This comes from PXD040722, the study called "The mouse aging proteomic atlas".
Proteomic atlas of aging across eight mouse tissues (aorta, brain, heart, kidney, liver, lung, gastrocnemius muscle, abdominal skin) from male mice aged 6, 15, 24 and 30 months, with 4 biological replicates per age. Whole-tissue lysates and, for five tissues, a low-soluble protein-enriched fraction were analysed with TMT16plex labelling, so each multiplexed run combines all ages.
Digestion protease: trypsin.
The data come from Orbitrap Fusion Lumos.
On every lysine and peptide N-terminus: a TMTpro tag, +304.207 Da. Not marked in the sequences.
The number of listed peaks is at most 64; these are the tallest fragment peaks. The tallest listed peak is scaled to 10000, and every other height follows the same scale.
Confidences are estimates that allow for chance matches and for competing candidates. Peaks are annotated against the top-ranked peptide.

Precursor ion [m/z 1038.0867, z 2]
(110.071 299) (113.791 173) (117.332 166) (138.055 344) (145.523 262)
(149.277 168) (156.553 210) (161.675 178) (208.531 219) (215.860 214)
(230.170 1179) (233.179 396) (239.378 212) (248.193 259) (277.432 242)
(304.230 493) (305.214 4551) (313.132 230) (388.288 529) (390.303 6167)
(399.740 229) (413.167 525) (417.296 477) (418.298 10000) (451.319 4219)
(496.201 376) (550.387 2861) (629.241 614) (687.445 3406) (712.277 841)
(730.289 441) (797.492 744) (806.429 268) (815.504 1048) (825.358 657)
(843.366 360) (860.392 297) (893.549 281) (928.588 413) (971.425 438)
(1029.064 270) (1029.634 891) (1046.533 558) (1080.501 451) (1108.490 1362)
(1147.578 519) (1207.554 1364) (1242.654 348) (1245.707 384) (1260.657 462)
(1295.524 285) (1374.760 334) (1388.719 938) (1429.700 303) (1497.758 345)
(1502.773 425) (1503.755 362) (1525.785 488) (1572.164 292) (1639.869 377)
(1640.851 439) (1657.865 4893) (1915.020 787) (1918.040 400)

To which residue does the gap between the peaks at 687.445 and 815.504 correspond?
gap=128.059; residue=glutamine (Q); residue mass=128.059

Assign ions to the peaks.
y1 451.319
y2 550.387
y3 687.445
y4 815.504
y5 928.588
y6 1029.634
y8 1245.707
y9 1374.760
y12 1657.865
b1 418.298
b7 1046.533
b8 1147.578
b9 1260.657
b10 1388.719
b11 1525.785
y4-H2O 797.492
y12-H2O 1639.869
y12-NH3 1640.851
b9-H2O 1242.654
a1 390.303
int(PGEE) 413.167
int(PGEETD) 629.241
imm H 110.071
whole tag 305.214

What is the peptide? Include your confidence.
IPGEETDTIQHVK, probability 99%

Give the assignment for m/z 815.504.
You are looking at y4 at m/z 815.504, which corresponds to the last 4 residues (QHVK), charge 1+.